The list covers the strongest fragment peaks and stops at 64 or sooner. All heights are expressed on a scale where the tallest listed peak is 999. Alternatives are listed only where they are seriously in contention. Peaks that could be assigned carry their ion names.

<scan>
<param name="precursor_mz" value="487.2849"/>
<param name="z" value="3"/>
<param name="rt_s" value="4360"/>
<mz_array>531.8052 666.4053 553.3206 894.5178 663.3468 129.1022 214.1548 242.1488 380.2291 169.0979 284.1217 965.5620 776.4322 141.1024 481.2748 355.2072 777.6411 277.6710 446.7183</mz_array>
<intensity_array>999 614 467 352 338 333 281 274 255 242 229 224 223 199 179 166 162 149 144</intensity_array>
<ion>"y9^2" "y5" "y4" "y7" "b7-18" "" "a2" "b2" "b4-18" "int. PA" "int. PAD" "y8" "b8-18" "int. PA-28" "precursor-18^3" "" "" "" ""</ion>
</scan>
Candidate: QLGVPADILQHLR (prob. 99%)
Modifications: none | Molecular formula: C65H110N20O18 | Theoretical neutral mass: 1458.8307 Da | Mass error: +1.5 ppm | Bond coverage: 6 of 12 | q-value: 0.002 | Source protein: Yae1 domain containing 1 (Yae1d1, Q9DAY6) | Protein positions: 202-214 | Protein's organism: Mus musculus | Observed mass: 1458.833 Da

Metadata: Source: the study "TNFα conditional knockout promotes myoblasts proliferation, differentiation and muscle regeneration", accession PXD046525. The sample was sourced from Mus musculus. Recorded for this sample: material: primary myoblasts; genotype: floxed control (Tnf flox); time: 2 days differentiation; extract: cytoplasmic protein fraction. Digested with trypsin. Acquisition: HCD on Orbitrap Exploris 480.